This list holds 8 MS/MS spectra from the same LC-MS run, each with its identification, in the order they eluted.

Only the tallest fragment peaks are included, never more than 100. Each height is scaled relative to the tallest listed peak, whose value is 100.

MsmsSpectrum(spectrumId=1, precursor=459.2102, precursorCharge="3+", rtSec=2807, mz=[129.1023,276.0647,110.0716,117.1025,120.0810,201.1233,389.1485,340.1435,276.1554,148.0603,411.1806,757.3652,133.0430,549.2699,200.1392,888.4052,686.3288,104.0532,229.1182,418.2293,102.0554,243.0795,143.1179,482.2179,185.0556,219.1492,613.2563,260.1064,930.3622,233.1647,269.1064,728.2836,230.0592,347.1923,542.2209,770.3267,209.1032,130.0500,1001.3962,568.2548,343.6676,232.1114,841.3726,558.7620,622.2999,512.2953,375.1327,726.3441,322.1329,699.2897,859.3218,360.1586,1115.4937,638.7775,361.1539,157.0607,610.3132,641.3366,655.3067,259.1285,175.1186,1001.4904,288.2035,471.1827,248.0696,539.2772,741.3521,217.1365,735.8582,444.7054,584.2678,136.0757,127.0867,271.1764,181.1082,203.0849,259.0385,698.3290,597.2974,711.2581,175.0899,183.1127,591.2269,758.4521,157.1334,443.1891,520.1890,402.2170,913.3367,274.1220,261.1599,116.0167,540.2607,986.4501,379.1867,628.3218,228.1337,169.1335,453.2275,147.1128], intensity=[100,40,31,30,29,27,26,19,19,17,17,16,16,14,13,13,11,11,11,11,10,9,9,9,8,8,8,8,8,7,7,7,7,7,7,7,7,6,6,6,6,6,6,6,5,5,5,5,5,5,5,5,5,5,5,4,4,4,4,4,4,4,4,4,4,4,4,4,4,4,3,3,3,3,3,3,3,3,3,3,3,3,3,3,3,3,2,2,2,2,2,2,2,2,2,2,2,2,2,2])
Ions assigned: 102.0554 (imm. E), 104.0532 (imm. M), 110.0716 (imm. H), 130.0500 (y1-H2O), 133.0430 (imm. C(cam)), 148.0603 (y1), 232.1114 (a2), 259.1285 (y2-NH3), 260.1064 (b2), 271.1764 (int. AAK), 274.1220 (int. MAA), 276.1554 (y2), 340.1435 (int. MAH), 343.6676 (y6(2+)), 347.1923 (y3), 360.1586 (int. DLM), 375.1327 (b3), 379.1867 (y7(2+)), 389.1485 (int. C(+57.02)DL), 402.2170 (int. MAAK), 411.1806 (int. AHMA), 418.2293 (y4), 444.7054 (y8(2+)), 453.2275 (int. LMAH), 471.1827 (int. MAHM), 520.1890 (int. C(+57.02)DLM), 549.2699 (y5), 558.7620 (y10(2+)), 638.7775 (y11(2+)), 686.3288 (y6), 757.3652 (y7), 888.4052 (y8), 1001.4904 (y9)
Candidate sequences:
#1 VC(+57.02)DLMAHMAAKE - 99%
Precursor mass error: -0.5 ppm; Stretches of unproven order: none
Likely also present: IFVGGIKEDTEESHLR (4+, m/z 458.24): 175.1186 (y1), 261.1599 (b2), 288.2035 (y2), 512.2953 (y4), 641.3366 (y5), 986.4501 (y8), 1115.4937 (y9)

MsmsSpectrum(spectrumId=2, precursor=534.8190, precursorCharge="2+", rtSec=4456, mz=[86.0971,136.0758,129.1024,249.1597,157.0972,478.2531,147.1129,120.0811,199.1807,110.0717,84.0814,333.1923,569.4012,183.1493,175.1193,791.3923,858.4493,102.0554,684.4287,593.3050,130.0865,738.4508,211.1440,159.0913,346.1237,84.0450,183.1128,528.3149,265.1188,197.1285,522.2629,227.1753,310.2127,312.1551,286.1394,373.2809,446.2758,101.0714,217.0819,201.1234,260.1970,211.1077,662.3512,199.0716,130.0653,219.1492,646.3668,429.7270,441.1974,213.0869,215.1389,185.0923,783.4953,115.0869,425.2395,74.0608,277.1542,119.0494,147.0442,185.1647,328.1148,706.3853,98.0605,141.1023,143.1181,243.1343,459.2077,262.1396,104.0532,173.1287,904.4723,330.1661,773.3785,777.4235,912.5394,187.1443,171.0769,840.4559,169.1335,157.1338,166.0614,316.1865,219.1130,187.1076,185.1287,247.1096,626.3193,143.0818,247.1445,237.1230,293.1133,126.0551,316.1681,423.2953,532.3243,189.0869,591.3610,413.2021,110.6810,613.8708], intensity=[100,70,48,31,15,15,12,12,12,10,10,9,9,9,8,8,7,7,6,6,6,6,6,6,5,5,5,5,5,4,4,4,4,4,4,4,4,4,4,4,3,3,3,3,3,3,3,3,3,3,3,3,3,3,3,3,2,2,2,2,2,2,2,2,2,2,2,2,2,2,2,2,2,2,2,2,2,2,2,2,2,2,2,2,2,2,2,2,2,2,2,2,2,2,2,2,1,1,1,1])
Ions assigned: 84.0450 (imm. E-H2O), 84.0814 (imm. K-NH3), 86.0971 (imm. L/I), 102.0554 (imm. E), 129.1024 (a2), 130.0865 (y1-NH3), 147.1129 (y1), 157.0972 (b2), 260.1970 (y2), 286.1394 (b3), 310.2127 (int. PVL), 312.1551 (int. VDP), 373.2809 (y3), 423.2953 (int. PVLI), 425.2395 (int. DPVL), 441.1974 (int. EVDP), 569.4012 (y5), 684.4287 (y6), 783.4953 (y7), 912.5394 (y8)
Candidate sequences:
#1 GVEVDPVLIK - 99%
Precursor mass error: +0.7 ppm; Protein match: Dynamin-like GTPase OPA1, mitochondrial (opa1, A0A8C4FBA7); Position in protein: 901-910; Species: Dicentrarchus labrax; Stretches of unproven order: G1-V2, P6-V7
Likely also present: YIESELWK (2+, m/z 534.28): 277.1542 (b2), 333.1923 (y2), 446.2758 (y3), 662.3512 (y5), 791.3923 (y6), 904.4723 (y7)

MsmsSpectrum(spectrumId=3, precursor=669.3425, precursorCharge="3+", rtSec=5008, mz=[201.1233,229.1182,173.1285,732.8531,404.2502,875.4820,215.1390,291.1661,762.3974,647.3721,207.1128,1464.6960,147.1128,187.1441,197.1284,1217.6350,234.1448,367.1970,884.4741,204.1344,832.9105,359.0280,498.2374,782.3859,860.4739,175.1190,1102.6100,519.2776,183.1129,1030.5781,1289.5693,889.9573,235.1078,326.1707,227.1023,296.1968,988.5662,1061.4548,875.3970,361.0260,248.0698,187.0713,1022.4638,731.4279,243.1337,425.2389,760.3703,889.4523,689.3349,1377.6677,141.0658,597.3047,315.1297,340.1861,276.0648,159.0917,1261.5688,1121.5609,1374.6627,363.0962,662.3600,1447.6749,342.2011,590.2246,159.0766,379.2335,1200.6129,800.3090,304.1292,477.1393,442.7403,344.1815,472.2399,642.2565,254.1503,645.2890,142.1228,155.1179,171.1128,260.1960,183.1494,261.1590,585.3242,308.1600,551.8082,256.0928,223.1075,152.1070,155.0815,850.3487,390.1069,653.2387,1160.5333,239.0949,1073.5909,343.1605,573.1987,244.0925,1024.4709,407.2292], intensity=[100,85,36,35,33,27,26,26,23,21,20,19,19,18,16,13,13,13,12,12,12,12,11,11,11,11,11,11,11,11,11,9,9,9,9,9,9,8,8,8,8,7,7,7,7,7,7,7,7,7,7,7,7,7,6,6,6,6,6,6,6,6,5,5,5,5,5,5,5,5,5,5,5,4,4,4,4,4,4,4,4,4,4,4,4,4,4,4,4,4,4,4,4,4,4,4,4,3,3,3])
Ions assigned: 147.1128 (y1), 171.1128 (int. IG), 187.1441 (int. LT-CO), 197.1284 (int. LT-H2O), 201.1233 (a2), 215.1390 (int. LT), 229.1182 (b2), 234.1448 (y2), 243.1337 (int. EL), 248.0698 (int. SC(+57.02)), 276.0648 (int. C(+57.02)D), 291.1661 (y3), 326.1707 (int. ELT-H2O), 342.2011 (b3), 343.1605 (int. DNL), 344.1815 (int. ELT), 363.0962 (int. SC(+57.02)D), 390.1069 (int. C(+57.02)DN), 404.2502 (y4), 425.2389 (b4-H2O), 472.2399 (int. LDKD), 477.1393 (int. SC(+57.02)DN), 519.2776 (y5), 551.8082 (y10(2+)), 647.3721 (y6), 689.3349 (y12(2+)), 732.8531 (y13(2+)), 762.3974 (y7), 782.3859 (y14(2+)), 832.9105 (y15(2+)), 875.4820 (y8), 889.4523 (y16(2+)), 889.9573 (y16(2+) isotope), 988.5662 (y9), 1102.6100 (y10), 1200.6129 (y11-NH3), 1217.6350 (y11), 1377.6677 (y12), 1447.6749 (y13-NH3), 1464.6960 (y13)
Candidate sequences:
#1 VELTVSC(+57.02)DNLLDKDIGSK - 99%
Precursor mass error: +0.9 ppm; Stretches of unproven order: V1-E2

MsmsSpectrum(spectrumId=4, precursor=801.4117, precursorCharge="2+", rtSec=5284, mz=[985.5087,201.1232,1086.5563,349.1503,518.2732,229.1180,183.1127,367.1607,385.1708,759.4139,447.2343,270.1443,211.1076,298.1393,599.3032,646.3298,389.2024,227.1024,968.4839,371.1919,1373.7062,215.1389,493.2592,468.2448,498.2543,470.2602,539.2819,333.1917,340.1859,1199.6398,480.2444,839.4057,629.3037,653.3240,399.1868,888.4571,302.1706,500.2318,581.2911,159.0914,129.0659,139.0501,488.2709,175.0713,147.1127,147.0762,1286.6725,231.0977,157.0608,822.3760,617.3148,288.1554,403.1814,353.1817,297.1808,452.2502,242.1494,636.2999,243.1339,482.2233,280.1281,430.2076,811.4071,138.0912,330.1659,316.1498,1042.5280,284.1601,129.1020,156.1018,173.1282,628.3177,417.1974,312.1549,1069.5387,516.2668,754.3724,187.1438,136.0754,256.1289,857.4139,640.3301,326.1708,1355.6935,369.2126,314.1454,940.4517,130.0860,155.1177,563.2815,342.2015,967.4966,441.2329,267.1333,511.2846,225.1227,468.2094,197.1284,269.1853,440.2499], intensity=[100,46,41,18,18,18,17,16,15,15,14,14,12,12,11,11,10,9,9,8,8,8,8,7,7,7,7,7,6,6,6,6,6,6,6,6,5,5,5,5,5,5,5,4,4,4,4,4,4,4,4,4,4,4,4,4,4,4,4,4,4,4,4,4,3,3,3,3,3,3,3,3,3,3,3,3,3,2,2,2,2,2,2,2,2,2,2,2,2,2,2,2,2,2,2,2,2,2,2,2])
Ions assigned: 129.1020 (y1-H2O), 130.0860 (y1-NH3), 147.0762 (int. SS-CO), 147.1127 (y1), 157.0608 (int. SS-H2O), 159.0914 (imm. W), 175.0713 (int. SS), 187.1438 (int. LT-CO), 197.1284 (int. LT-H2O), 201.1232 (a2), 211.1076 (b2-H2O), 215.1389 (int. LT), 225.1227 (int. EI-H2O), 227.1024 (int. PE), 229.1180 (b2), 242.1494 (int. IQ), 243.1339 (int. EI), 284.1601 (int. SLT-H2O), 288.1554 (a3), 298.1393 (b3-H2O), 302.1706 (int. SLT), 314.1454 (int. QAN), 316.1498 (b3), 333.1917 (y2), 340.1859 (int. PEI), 353.1817 (int. EIQ-H2O), 371.1919 (int. EIQ), 385.1708 (b4-H2O), 389.2024 (int. SSLT), 403.1814 (b4), 430.2076 (y3-NH3), 441.2329 (int. LTPE), 447.2343 (y3), 468.2448 (int. PEIQ), 488.2709 (a5), 493.2592 (y8(2+)), 498.2543 (b5-H2O), 516.2668 (b5), 518.2732 (y4), 539.2819 (int. PEIQA), 599.3032 (b6-H2O), 617.3148 (b6), 629.3037 (y5-NH3), 646.3298 (y5), 653.3240 (int. PEIQAN), 759.4139 (y6), 888.4571 (y7), 967.4966 (y8-H2O), 968.4839 (y8-NH3), 985.5087 (y8), 1069.5387 (y9-NH3), 1086.5563 (y9), 1199.6398 (y10), 1286.6725 (y11), 1355.6935 (y12-H2O), 1373.7062 (y12)
Candidate sequences:
#1 EVSSLTPEIQANWK - 99%
Precursor mass error: -0.5 ppm; Protein match: MICOS complex subunit MIC60 (immt, A0A8C4DWH4); Position in protein: 389-402; Species: Dicentrarchus labrax; Stretches of unproven order: E1-V2

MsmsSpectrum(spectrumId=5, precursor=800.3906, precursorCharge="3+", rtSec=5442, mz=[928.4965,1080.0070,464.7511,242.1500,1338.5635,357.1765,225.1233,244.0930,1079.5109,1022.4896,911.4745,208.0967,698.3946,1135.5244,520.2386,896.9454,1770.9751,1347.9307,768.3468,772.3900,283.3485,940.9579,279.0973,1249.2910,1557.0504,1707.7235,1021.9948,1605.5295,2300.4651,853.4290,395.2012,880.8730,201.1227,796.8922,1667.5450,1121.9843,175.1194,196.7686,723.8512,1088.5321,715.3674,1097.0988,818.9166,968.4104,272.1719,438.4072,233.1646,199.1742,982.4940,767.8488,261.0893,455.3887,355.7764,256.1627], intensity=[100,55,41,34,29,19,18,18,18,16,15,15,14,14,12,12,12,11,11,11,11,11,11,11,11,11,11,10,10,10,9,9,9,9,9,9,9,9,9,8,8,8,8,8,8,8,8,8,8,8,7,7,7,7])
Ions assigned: 175.1194 (y1), 201.1227 (int. SI), 225.1233 (b2-NH3), 242.1500 (b2), 244.0930 (int. QD), 256.1627 (y4-H2O(2+)), 272.1719 (y2), 279.0973 (int. DY), 357.1765 (b3), 464.7511 (y8(2+)), 520.2386 (b4), 796.8922 (y14(2+)), 853.4290 (y15(2+)), 896.9454 (y16(2+)), 911.4745 (y8-NH3), 928.4965 (y8), 1021.9948 (y18(2+)), 1022.4896 (y18(2+) isotope), 1079.5109 (y19(2+))
Candidate sequences:
#1 LQDYSSIFTEATDPSSQTRPR - 90%
Precursor mass error: +4.1 ppm; Protein match: WAS protein family homolog 1 (wash1, A0A8P4KF43); Position in protein: 130-150; Species: Dicentrarchus labrax; Stretches of unproven order: L1-Q2, F8-D13, P14-R19

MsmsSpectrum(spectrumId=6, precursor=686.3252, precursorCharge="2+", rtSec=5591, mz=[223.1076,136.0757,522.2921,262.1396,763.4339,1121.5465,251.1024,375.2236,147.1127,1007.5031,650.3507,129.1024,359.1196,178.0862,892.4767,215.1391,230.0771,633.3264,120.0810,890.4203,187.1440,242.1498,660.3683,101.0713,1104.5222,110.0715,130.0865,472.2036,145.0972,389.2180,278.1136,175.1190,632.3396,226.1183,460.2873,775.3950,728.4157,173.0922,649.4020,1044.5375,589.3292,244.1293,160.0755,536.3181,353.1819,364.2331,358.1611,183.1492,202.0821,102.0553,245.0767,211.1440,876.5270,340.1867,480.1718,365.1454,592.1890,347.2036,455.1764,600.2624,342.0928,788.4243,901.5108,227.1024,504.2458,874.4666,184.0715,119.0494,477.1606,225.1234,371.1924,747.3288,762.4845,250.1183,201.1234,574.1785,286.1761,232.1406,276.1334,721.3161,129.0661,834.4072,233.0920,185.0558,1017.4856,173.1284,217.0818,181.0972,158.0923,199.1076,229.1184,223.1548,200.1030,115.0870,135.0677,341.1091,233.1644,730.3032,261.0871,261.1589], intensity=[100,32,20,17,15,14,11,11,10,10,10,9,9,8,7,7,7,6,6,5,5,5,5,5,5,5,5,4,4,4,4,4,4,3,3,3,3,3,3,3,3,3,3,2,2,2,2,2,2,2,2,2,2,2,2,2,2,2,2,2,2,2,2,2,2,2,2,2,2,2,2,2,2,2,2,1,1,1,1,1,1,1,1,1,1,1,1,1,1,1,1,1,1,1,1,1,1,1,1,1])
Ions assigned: 101.0713 (imm. Q), 102.0553 (imm. E), 120.0810 (imm. F), 129.1024 (y1-H2O), 130.0865 (y1-NH3), 136.0757 (imm. Y), 147.1127 (y1), 201.1234 (int. LD-CO), 202.0821 (int. ND-CO), 217.0818 (int. DE-CO), 223.1076 (a2), 229.1184 (int. LD), 230.0771 (int. ND), 233.0920 (b2-H2O), 233.1644 (int. FL-CO), 242.1498 (int. LQ), 244.1293 (y2-H2O), 245.0767 (int. DE), 250.1183 (int. YN-CO), 251.1024 (b2), 261.1589 (int. FL), 262.1396 (y2), 276.1334 (int. QF), 278.1136 (int. YN), 341.1091 (int. NDE-H2O), 353.1819 (int. ELQ-H2O), 358.1611 (int. DEL), 359.1196 (int. NDE), 365.1454 (b3), 371.1924 (int. ELQ), 375.2236 (y3), 389.2180 (int. LQF), 472.2036 (int. NDEL), 480.1718 (b4), 504.2458 (int. QFLD), 522.2921 (y4), 592.1890 (b5-NH3), 632.3396 (y5-H2O), 633.3264 (y5-NH3), 650.3507 (y5), 763.4339 (y6), 874.4666 (y7-H2O), 892.4767 (y7), 1007.5031 (y8), 1104.5222 (y9-NH3), 1121.5465 (y9)
Candidate sequences:
#1 SYNDELQFLDK - 99%
Precursor mass error: +0.3 ppm; Protein match: RNA-splicing ligase RtcB homolog (RTCB, A0A8P4K0Z3); Position in protein: 4-14; Species: Dicentrarchus labrax; Stretches of unproven order: S1-Y2

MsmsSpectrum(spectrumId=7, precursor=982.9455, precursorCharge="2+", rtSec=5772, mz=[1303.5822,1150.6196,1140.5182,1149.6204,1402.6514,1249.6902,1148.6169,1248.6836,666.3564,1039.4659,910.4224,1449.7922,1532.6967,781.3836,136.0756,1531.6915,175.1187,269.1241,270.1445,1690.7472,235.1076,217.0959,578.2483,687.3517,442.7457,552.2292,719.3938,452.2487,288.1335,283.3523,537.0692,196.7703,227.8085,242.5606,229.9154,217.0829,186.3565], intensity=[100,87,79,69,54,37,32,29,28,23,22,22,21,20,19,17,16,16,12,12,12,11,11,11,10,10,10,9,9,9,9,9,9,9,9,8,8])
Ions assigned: 136.0756 (imm. Y), 175.1187 (y1), 217.0959 (int. FS-H2O), 235.1076 (int. FS), 666.3564 (y6), 781.3836 (y7), 910.4224 (y8), 1039.4659 (y9), 1140.5182 (y10), 1303.5822 (y11), 1402.6514 (y12), 1531.6915 (y13), 1532.6967 (y13 isotope)
Candidate sequences:
#1 GAFSAEVYTEEDAASYVR - 99%
Precursor mass error: -1.8 ppm; Stretches of unproven order: G1-A5, A13-V17

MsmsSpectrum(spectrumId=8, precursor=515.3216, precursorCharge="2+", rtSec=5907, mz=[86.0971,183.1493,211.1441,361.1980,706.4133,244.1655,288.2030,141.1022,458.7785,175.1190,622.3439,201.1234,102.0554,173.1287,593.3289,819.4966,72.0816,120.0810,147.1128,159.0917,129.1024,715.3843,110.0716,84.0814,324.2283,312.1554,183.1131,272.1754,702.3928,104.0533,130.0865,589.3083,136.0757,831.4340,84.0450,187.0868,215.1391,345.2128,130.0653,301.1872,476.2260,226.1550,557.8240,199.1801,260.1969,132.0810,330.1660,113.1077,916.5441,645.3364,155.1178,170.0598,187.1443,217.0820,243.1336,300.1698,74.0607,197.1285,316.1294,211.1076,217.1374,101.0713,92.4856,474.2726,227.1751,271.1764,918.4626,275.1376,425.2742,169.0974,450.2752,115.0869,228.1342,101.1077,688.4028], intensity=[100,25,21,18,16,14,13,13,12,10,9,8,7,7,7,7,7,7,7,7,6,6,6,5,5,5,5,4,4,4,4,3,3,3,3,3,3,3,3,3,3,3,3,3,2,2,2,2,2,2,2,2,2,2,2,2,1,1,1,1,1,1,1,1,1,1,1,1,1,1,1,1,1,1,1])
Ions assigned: 74.0607 (imm. T), 84.0814 (imm. K-NH3), 86.0971 (imm. L/I), 101.1077 (imm. K), 120.0810 (imm. F), 129.1024 (y1-H2O), 130.0865 (y1-NH3), 147.1128 (y1), 183.1493 (a2), 187.1443 (int. LT-CO), 197.1285 (int. LT-H2O), 199.1801 (int. LL-CO), 211.1441 (b2), 215.1391 (int. LT), 226.1550 (y2-H2O), 227.1751 (int. LL), 244.1655 (y2), 324.2283 (b3), 345.2128 (y3), 425.2742 (int. PLLT), 458.7785 (y8(2+)), 474.2726 (y4-H2O), 593.3289 (y5), 688.4028 (y6-H2O), 706.4133 (y6), 819.4966 (y7), 916.5441 (y8)
Candidate sequences:
#1 IPLLTFTPK - 99%
Precursor mass error: +1.6 ppm; Protein match: Sialidase-1 (A0A8C4E6P1); Position in protein: 50-58; Species: Dicentrarchus labrax; Stretches of unproven order: T5-F6

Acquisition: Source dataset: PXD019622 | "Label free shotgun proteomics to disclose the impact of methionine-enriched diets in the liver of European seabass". The origin of the sample is Dicentrarchus labrax. Sample details: material: liver; time: 85 days of feeding. Proteins were subjected to digestion with trypsin. Run on Q Exactive.